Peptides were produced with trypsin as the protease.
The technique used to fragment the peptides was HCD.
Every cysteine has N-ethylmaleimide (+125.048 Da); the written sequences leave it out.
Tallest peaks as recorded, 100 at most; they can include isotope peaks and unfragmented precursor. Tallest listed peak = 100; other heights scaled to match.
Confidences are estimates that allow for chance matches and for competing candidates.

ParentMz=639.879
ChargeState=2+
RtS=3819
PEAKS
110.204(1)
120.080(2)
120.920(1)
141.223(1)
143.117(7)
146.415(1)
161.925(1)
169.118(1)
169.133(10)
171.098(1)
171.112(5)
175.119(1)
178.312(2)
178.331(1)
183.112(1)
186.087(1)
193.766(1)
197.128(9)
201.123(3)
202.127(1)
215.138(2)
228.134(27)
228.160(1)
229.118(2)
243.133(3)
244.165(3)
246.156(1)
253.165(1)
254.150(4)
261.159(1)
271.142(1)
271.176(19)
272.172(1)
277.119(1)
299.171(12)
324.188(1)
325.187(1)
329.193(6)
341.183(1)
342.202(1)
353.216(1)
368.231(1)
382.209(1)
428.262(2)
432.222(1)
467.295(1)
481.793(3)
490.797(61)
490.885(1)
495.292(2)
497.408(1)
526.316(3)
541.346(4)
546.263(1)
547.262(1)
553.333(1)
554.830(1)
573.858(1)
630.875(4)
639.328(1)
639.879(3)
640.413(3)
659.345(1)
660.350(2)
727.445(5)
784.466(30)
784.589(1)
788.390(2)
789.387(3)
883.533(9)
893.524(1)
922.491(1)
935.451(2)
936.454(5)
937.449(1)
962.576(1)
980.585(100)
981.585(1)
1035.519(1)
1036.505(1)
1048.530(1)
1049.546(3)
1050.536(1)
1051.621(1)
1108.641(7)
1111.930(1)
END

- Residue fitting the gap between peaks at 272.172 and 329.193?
  For a gap of 57.021, the match is glycine (G), with residue mass 57.021.

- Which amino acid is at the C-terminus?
  R = arginine.

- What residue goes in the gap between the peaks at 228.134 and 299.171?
  Gap of 71.037 observed, consistent with residue mass 71.037 for alanine (A).

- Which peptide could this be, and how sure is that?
  GLGAPVGSVLVGPR - high, 99%

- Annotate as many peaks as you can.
  a2 at 143.117, int PV-CO at 169.133, b2 at 171.112, y1 at 175.119, int PV at 197.128, b3 at 228.134, int PVG at 254.150, a4 at 271.176, y2 at 272.172, b4 at 299.171, int GAPV at 325.187, y3 at 329.193, int PVGS at 341.183, y4 at 428.262, a6 at 467.295, y10-H2O++ at 481.793, y10++ at 490.797, b6 at 495.292, y11++ at 526.316, y5 at 541.346, int PVGSVL at 553.333, y12++ at 554.830, prec-H2O++ at 630.875, prec++ at 639.879, y7 at 727.445, y8 at 784.466, y9 at 883.533, y10-H2O at 962.576, y10 at 980.585, y10 13C at 981.585, y11 at 1051.621, y12 at 1108.641
Probable co-eluting peptide: EVLFELNGEAR, 2+, precursor 638.83. Ions: b2 at 229.118, y2 at 246.156, b3 at 342.202, y4 at 432.222, y5 at 546.263, y6 at 659.345, y7 at 788.390, y8 at 935.451